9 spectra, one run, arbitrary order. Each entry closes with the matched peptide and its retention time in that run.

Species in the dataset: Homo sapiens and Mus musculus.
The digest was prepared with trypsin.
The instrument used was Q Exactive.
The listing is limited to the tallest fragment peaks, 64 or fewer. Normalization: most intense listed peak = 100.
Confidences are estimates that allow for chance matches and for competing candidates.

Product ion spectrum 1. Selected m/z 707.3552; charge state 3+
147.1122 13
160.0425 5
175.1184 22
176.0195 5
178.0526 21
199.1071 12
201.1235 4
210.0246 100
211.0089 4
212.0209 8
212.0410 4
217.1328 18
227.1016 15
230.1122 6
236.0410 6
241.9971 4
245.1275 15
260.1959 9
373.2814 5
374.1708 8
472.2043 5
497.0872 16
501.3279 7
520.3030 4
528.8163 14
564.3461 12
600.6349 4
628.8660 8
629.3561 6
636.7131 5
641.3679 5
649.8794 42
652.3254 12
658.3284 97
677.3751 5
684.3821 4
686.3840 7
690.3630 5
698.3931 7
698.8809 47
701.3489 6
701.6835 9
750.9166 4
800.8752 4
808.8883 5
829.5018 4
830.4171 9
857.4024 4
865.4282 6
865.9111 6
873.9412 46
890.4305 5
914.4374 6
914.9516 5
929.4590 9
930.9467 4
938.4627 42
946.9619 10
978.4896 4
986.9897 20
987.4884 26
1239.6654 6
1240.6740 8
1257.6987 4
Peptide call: FPESC[Carbamidomethyl]QDEVRDQKQLLK
P(correct): 0.99
Could also be: none
Peak labels: 147.1122 y1+, 217.1328 a2+, 245.1275 b2+, 260.1959 y2+, 373.2814 y3+, 374.1708 b3+, 472.2043 internal-QDEV, 564.3461 y9++, 628.8660 y10++, 658.3284 y16+++, 677.3751 y11-H2O++, 686.3840 y11++, 701.3489 prec-H2O+++, 701.6835 prec-NH3+++, 830.4171 y13++, 865.4282 y14-NH3++, 873.9412 y14++, 929.4590 y15-H2O++, 938.4627 y15++, 986.9897 y16++, 987.4884 y16++ 13C
Eluted at 77.6 min

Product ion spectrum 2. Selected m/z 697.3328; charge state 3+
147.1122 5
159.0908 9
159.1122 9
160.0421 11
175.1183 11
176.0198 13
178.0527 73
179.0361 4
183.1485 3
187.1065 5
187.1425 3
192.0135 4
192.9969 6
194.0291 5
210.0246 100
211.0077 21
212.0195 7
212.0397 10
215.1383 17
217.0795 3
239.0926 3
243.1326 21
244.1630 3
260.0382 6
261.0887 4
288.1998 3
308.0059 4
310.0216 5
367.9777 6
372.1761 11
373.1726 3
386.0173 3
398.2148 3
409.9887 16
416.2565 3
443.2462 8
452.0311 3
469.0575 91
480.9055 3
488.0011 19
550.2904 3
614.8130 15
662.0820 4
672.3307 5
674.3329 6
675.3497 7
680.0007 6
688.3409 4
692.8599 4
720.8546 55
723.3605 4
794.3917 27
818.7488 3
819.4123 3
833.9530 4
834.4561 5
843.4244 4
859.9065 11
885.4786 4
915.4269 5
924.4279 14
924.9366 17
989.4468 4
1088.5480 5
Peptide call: LEEMFPDEVDTPRDVAAR
P(correct): 0.99
Could also be: none
Peak labels: 175.1183 y1+, 215.1383 a2+, 243.1326 b2+, 372.1761 b3+, 416.2565 y4+, 443.2462 y8++, 550.2904 y10++, 614.8130 y11++, 672.3307 y12++, 720.8546 y13++, 794.3917 y14++, 859.9065 y15++, 885.4786 y8+, 915.4269 y16-H2O++, 924.4279 y16++, 924.9366 y16++ 13C
Eluted at 105.7 min

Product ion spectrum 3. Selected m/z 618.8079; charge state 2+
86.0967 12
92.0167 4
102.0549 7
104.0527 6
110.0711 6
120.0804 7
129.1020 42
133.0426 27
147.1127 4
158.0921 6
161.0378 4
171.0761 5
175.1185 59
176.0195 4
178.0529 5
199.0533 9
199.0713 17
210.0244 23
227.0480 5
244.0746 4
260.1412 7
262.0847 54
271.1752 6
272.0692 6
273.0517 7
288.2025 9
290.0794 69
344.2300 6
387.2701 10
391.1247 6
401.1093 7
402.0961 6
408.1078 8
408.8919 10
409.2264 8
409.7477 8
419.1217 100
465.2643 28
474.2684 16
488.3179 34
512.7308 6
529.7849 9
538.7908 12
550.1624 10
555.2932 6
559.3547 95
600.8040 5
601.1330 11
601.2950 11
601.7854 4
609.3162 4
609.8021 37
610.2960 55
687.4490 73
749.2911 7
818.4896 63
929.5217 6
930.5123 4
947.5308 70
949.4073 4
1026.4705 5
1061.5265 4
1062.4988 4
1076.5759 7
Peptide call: C[Carbamidomethyl]EEMKATVIR
P(correct): 0.99
Could also be: none
Peak labels: 86.0967 immonium L/I, 102.0549 immonium E, 104.0527 immonium M, 133.0426 a1+, 158.0921 y1-NH3+, 175.1185 y1+, 260.1412 internal-MK, 262.0847 a2+, 271.1752 y2-NH3+, 272.0692 b2-H2O+, 288.2025 y2+, 290.0794 b2+, 344.2300 y6++, 387.2701 y3+, 391.1247 a3+, 401.1093 b3-H2O+, 409.7477 y7++, 419.1217 b3+, 465.2643 y8-H2O++, 474.2684 y8++, 488.3179 y4+, 529.7849 y9-H2O++, 538.7908 y9++, 550.1624 b4+, 559.3547 y5+, 609.8021 prec-H2O++, 610.2960 prec-NH3++, 687.4490 y6+, 749.2911 b6+, 818.4896 y7+, 929.5217 y8-H2O+, 930.5123 y8-NH3+, 947.5308 y8+, 949.4073 b8+, 1062.4988 b9+, 1076.5759 y9+
Eluted at 52.5 min

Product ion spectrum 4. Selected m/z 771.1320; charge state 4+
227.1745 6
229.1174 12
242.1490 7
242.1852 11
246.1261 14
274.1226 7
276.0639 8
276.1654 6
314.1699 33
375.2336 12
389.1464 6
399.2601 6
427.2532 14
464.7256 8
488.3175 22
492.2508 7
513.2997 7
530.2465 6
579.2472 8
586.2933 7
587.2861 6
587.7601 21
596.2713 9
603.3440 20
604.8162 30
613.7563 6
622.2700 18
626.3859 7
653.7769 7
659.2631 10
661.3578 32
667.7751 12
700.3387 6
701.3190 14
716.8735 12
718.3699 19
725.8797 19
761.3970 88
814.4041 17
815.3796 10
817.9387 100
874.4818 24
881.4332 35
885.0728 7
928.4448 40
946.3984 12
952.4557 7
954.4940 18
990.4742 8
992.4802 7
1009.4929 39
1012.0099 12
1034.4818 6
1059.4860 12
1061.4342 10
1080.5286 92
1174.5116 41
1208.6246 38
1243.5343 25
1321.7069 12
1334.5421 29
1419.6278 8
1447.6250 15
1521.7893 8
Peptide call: LDNSRDLNMDC[Carbamidomethyl]IIAEIKAQYDDIVTR
P(correct): 0.99
Could also be: none
Peak labels: 227.1745 internal-II, 229.1174 b2+, 242.1852 internal-IK, 246.1261 internal-C[Carbamidomethyl]I-CO, 274.1226 internal-C[Carbamidomethyl]I, 276.0639 internal-DC[Carbamidomethyl], 276.1654 y2+, 314.1699 internal-IAE, 375.2336 y3+, 389.1464 internal-DC[Carbamidomethyl]I, 427.2532 internal-IIAE, 464.7256 b8++, 488.3175 y4+, 530.2465 b9++, 579.2472 b10-NH3++, 586.2933 b5+, 587.7601 b10++, 603.3440 y5+, 604.8162 y10++, 659.2631 b11-NH3++, 661.3578 y11++, 667.7751 b11++, 701.3190 b6+, 716.8735 y12-H2O++, 718.3699 y6+, 725.8797 y12++, 761.3970 y13++, 814.4041 b7+, 817.9387 y14++, 874.4818 y15++, 881.4332 y7+, 928.4448 b8+, 954.4940 y16++, 1009.4929 y8+, 1012.0099 y17++, 1059.4860 b9+, 1080.5286 y9+, 1174.5116 b10+, 1208.6246 y10+, 1321.7069 y11+, 1334.5421 b11+, 1419.6278 a12+, 1447.6250 b12+, 1521.7893 y13+
Eluted at 141.4 min

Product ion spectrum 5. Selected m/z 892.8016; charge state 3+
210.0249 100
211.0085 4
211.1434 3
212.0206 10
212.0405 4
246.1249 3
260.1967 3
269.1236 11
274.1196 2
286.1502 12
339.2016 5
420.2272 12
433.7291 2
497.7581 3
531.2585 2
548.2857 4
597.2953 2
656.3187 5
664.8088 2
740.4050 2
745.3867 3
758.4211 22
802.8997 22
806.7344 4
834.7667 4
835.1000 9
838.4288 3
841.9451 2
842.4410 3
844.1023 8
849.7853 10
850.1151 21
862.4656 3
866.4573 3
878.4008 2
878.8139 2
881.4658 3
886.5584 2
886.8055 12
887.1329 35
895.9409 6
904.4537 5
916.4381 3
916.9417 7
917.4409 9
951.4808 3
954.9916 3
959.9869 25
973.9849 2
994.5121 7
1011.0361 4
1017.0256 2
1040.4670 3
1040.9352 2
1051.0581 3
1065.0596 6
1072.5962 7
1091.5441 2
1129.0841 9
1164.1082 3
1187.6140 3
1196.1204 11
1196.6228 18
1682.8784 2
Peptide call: ERPLC[Carbamidomethyl]PLQPQNRDWKPLQC[Carbamidomethyl]LK
P(correct): 0.99
Could also be: none
Peak labels: 211.1434 internal-PL, 246.1249 internal-LC[Carbamidomethyl]-CO, 260.1967 y2+, 269.1236 b2-NH3+, 274.1196 internal-LC[Carbamidomethyl], 286.1502 b2+, 339.2016 internal-PLQ, 420.2272 y3+, 433.7291 b7++, 497.7581 b8++, 531.2585 y4-NH3+, 548.2857 y4+, 656.3187 b5+, 745.3867 b12++, 758.4211 y6+, 802.8997 b13++, 841.9451 y13++, 842.4410 y13++ 13C, 849.7853 y20+++, 850.1151 y20+++ 13C, 866.4573 b7+, 895.9409 b14++, 951.4808 b15-NH3++, 959.9869 b15++, 994.5121 b8+, 1011.0361 y16++, 1065.0596 b17++, 1072.5962 y8+, 1129.0841 b18++, 1187.6140 y9+, 1196.1204 y19++, 1196.6228 y19++ 13C, 1682.8784 y13+
Eluted at 104.8 min

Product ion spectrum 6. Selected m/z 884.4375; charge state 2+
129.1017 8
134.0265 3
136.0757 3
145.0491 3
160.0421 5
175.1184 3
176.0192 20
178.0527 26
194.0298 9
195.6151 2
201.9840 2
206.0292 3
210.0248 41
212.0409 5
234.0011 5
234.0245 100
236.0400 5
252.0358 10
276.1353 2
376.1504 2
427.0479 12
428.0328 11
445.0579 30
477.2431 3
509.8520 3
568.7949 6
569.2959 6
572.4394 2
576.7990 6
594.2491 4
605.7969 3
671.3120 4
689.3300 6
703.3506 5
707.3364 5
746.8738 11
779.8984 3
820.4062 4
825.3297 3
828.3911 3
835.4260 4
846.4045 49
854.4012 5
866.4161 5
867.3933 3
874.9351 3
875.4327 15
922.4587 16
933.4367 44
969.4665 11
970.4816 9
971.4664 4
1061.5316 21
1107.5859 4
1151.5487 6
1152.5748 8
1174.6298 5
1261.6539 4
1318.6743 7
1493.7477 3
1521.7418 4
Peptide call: AGFSSGSLKSPGGASGGSTR
P(correct): 0.99
Could also be: none
Peak labels: 175.1184 y1+, 276.1353 b3+, 477.2431 y5+, 594.2491 b7+, 689.3300 b8-H2O+, 703.3506 b17++, 707.3364 b8+, 746.8738 y17++, 820.4062 y18++, 828.3911 y10-H2O+, 835.4260 b9+, 846.4045 y10+, 875.4327 prec-H2O++, 922.4587 b10+, 933.4367 y11+, 1061.5316 y12+, 1174.6298 y13+, 1261.6539 y14+, 1318.6743 y15+
Eluted at 58.8 min

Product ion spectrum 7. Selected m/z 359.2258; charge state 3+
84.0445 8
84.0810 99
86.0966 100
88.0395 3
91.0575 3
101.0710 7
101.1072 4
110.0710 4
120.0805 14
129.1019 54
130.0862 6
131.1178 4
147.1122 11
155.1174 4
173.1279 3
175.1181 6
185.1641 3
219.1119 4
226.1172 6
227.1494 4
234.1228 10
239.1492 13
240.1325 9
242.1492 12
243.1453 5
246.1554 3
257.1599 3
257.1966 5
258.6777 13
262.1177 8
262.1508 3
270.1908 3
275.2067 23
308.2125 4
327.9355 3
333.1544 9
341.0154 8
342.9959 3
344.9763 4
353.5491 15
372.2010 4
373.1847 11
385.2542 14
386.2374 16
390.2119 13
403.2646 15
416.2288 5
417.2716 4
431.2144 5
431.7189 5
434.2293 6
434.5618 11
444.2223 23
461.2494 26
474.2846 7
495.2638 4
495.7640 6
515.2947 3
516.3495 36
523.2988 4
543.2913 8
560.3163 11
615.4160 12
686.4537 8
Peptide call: KNFAVLQKK
P(correct): 0.99
Could also be: none
Peak labels: 84.0445 immonium Q-NH3, 84.0810 immonium K-NH3, 86.0966 immonium L/I, 101.0710 immonium Q, 101.1072 a1+, 120.0805 immonium F, 129.1019 y1-H2O+, 130.0862 y1-NH3+, 147.1122 y1+, 219.1119 internal-FA, 226.1172 b2-NH3+, 234.1228 internal-NF-CO, 242.1492 internal-LQ, 243.1453 b2+, 257.1599 internal-QK, 257.1966 y2-H2O+, 258.6777 y4++, 262.1177 internal-NF, 275.2067 y2+, 308.2125 y5++, 333.1544 internal-NFA, 353.5491 prec-NH3+++, 372.2010 b3-H2O+, 373.1847 b3-NH3+, 385.2542 y3-H2O+, 386.2374 y3-NH3+, 390.2119 b3+, 403.2646 y3+, 444.2223 b4-NH3+, 461.2494 b4+, 474.2846 y8++, 516.3495 y4+, 543.2913 b5-NH3+, 560.3163 b5+, 615.4160 y5+, 686.4537 y6+
Eluted at 43.1 min

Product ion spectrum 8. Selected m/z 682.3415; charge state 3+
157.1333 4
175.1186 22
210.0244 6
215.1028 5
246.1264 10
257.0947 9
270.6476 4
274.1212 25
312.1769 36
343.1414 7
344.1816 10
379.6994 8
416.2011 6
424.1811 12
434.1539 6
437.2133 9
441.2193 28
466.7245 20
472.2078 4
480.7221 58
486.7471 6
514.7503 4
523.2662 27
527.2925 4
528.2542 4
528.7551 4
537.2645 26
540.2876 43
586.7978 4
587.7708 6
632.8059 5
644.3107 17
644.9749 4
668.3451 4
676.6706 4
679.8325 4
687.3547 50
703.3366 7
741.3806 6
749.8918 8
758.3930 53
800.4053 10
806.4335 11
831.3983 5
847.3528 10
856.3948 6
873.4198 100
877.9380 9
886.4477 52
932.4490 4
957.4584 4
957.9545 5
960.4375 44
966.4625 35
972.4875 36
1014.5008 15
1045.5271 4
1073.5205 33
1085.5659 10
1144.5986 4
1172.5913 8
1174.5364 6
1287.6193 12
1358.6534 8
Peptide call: LC[Carbamidomethyl]C[Carbamidomethyl]LRQELVDAFVEHR
P(correct): 0.99
Could also be: none
Peak labels: 175.1186 y1+, 215.1028 internal-VD, 246.1264 a2+, 270.6476 y4++, 274.1212 b2+, 312.1769 y2+, 344.1816 y5++, 379.6994 y6++, 416.2011 b6++, 434.1539 b3+, 437.2133 y7++, 441.2193 y3+, 472.2078 b7-NH3++, 480.7221 b7++, 486.7471 y8++, 523.2662 y4-NH3+, 527.2925 internal-LRQE, 528.2542 b8-H2O++, 528.7551 b8-NH3++, 537.2645 b8++, 540.2876 y4+, 586.7978 b9++, 644.3107 b10++, 679.8325 b11++, 687.3547 y5+, 703.3366 b5+, 749.8918 y12++, 758.3930 y6+, 806.4335 y13++, 831.3983 b6+, 856.3948 y7-NH3+, 873.4198 y7+, 877.9380 y14-NH3++, 886.4477 y14++, 957.4584 y15-H2O++, 957.9545 y15-NH3++, 960.4375 b7+, 966.4625 y15++, 972.4875 y8+, 1045.5271 a8+, 1073.5205 b8+, 1085.5659 y9+, 1144.5986 a9+, 1172.5913 b9+, 1287.6193 b10+, 1358.6534 b11+
Eluted at 140.7 min

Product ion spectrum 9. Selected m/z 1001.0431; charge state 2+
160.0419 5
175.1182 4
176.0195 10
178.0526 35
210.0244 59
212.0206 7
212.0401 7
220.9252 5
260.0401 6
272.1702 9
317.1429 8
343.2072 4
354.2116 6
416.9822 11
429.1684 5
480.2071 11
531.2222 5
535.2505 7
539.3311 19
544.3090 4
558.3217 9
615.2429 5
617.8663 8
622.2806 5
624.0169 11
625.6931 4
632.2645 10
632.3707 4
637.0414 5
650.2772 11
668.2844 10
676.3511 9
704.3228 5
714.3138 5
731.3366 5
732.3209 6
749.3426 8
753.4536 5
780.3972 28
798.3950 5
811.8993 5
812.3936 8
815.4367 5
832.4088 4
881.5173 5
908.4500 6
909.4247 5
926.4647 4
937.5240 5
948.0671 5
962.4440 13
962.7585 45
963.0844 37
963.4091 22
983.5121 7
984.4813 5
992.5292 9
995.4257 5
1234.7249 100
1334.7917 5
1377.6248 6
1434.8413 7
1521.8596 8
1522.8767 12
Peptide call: TTNYSTVPQKQTLPVAPR
P(correct): 0.99
Could also be: none
Peak labels: 175.1182 y1+, 272.1702 y2+, 317.1429 b3+, 343.2072 y3+, 354.2116 internal-PQK, 480.2071 b4+, 539.3311 y5+, 617.8663 y11++, 650.2772 b6-H2O+, 668.2844 b6+, 749.3426 b7-H2O+, 753.4536 y7+, 780.3972 b14++, 881.5173 y8+, 992.5292 prec-NH3++, 1234.7249 y11+, 1434.8413 y13+, 1521.8596 y14+
Eluted at 76.7 min